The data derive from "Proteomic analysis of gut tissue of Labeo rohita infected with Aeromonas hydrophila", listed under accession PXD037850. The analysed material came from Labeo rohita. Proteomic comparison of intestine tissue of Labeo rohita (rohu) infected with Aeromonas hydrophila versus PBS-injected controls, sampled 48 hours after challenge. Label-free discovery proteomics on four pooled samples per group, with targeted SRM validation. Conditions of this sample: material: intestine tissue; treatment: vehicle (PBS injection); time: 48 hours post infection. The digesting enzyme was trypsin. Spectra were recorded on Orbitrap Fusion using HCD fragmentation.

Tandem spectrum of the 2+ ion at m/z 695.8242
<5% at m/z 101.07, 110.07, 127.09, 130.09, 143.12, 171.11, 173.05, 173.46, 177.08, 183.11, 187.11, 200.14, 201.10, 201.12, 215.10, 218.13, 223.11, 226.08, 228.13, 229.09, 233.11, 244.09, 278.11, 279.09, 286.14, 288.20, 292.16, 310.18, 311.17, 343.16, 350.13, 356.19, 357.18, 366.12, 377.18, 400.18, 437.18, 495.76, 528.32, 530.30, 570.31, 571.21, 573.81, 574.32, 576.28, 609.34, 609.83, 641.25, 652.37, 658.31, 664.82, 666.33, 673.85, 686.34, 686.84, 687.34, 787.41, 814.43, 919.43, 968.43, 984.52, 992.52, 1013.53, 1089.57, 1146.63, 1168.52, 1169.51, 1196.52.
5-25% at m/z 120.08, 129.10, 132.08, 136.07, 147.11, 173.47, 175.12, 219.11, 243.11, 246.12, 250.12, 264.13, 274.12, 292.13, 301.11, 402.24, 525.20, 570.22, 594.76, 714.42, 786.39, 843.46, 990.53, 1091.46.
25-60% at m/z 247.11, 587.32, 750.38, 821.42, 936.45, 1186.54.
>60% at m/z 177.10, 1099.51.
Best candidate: (cam)-FSYDAYGQNIR
Certainty: very likely, 85%
Mods: carbamidomethylation on the N-terminus
Monoisotopic mass: 1389.6313 Da
Mass error: +1.8 ppm
Explained intensity: 60%
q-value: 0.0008
Precursor neutral mass: 1389.634 Da
Stretches of unproven order: none
Matched peaks: y1+ (175.12) | y2+ (288.20) | y3+ (402.24) | y4+ (530.30) | y5+ (587.32) | y6+ (750.38) | y7+ (821.42) | y8+ (936.45) | y9+ (1099.51) | y10+ (1186.54) | b2+ (292.13) | b4+ (570.22) | b5+ (641.25) | y10-H2O+ (1168.52) | y10-NH3+ (1169.51) | b2-H2O+ (274.12) | b3-H2O+ (437.18) | a1+ (177.10) | a2+ (264.13) | internal-NI-CO (200.14) | internal-NI (228.13) | internal-QN (243.11) | internal-YD (279.09) | internal-YDA (350.13) | internal-QNI (356.19) | imm. Q (101.07) | imm. F (120.08) | imm. Y (136.07)